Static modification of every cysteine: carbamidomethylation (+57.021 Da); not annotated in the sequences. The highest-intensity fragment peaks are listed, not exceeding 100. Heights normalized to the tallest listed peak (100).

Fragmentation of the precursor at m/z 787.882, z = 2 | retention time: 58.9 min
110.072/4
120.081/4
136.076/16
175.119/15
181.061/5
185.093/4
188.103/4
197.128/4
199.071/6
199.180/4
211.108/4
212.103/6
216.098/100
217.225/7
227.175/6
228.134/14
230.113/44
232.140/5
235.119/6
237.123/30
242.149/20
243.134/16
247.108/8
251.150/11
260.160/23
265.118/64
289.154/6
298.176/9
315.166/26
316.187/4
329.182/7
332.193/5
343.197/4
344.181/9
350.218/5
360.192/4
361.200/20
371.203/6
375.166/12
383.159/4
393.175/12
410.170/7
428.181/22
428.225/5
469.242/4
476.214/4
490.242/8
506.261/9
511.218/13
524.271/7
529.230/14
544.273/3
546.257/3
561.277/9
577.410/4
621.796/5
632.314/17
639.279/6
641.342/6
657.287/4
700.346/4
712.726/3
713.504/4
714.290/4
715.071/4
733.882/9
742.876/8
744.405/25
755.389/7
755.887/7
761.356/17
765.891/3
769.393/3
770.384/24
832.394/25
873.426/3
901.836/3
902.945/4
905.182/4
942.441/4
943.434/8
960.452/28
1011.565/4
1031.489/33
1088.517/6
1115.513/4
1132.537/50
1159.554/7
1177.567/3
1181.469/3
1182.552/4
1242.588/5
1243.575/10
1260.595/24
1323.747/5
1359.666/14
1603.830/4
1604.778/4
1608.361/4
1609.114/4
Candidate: SQVQTAQAEAAEWR, very strong, 99%
Chemical formula: C66H103N21O24
Theoretical neutral mass: 1573.7485 Da
Cleavages seen: 12 of 13
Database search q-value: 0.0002
Protein's organism: Phaffia rhodozyma
Measured neutral mass: 1573.749 Da
Stretches of unproven order: S1-Q2
Peaks accounted for:
175.119	y1
188.103	a2
199.071	b2-NH3
216.098	b2
315.166	b3
329.182	int(VQT)
361.200	y2
490.242	y3
544.273	b5
561.277	y4
621.796	y11-H2O 2+
632.314	y5
761.356	y6
832.394	y7
942.441	y8-H2O
960.452	y8
1031.489	y9
1115.513	y10-NH3
1132.537	y10
1242.588	y11-H2O
1243.575	y11-NH3
1260.595	y11
1359.666	y12

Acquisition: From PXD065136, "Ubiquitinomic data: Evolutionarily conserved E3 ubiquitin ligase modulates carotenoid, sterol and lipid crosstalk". Derived from Phaffia rhodozyma. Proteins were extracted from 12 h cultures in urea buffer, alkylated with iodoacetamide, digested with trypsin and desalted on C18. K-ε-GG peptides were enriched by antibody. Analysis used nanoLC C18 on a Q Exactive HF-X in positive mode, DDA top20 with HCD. The sample: strain: CBS 6938; genotype: wild type; material: cells; time: 12 h culture; extract: K-ε-GG ubiquitin remnant peptide enrichment. The sample was digested using trypsin. Acquisition details: instrument Q Exactive HF-X, fragmentation HCD.